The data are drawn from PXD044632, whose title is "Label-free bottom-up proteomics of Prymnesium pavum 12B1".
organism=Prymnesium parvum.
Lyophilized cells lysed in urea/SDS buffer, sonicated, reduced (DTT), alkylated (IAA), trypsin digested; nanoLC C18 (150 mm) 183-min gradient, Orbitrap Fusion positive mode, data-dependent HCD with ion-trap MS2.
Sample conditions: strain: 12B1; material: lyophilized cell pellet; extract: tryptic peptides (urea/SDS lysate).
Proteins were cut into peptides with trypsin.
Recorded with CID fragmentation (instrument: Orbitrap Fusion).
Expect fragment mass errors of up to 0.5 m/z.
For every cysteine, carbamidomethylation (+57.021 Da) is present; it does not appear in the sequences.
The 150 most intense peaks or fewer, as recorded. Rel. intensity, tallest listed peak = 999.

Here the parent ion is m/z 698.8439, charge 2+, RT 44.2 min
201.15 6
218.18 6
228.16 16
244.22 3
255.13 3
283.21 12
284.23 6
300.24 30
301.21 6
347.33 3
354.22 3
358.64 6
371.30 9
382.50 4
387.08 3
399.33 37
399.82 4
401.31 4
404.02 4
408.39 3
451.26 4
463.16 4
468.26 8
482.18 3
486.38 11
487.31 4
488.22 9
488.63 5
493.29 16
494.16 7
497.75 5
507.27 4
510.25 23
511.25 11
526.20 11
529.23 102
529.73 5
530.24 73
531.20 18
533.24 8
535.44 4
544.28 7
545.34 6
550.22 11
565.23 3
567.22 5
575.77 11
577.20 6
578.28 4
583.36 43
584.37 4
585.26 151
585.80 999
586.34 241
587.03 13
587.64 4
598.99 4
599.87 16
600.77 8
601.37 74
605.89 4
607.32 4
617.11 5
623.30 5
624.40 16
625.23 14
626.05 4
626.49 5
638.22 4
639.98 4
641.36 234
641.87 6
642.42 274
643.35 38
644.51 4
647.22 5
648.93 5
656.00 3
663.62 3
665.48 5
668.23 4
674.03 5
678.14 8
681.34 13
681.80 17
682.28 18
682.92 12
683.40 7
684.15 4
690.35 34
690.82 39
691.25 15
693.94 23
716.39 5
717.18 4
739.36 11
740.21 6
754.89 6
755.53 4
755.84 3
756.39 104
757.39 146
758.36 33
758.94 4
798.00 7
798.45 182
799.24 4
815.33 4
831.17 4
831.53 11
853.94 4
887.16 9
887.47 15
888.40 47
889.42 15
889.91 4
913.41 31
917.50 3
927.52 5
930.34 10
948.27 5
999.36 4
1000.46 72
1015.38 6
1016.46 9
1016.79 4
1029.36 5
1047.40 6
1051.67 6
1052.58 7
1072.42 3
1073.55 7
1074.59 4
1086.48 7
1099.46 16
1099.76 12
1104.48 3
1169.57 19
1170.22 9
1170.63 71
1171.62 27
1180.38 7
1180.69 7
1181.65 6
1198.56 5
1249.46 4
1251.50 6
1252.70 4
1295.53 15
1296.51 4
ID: INPGQMDPPTQAK
Confidence: 0.90
Other contenders: none found
PTMs: none
Molecular formula: C59H97N17O20S
Share of listed intensity explained: 20%
Bonds covered: 4 of 12
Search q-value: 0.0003
Stretches of unproven order: P3-Q5, D7-K13
Fragment matches:
510.25  b5
511.25  b5+i
585.26  y11^2
641.36  y6 or b6
642.42  y12^2
756.39  y7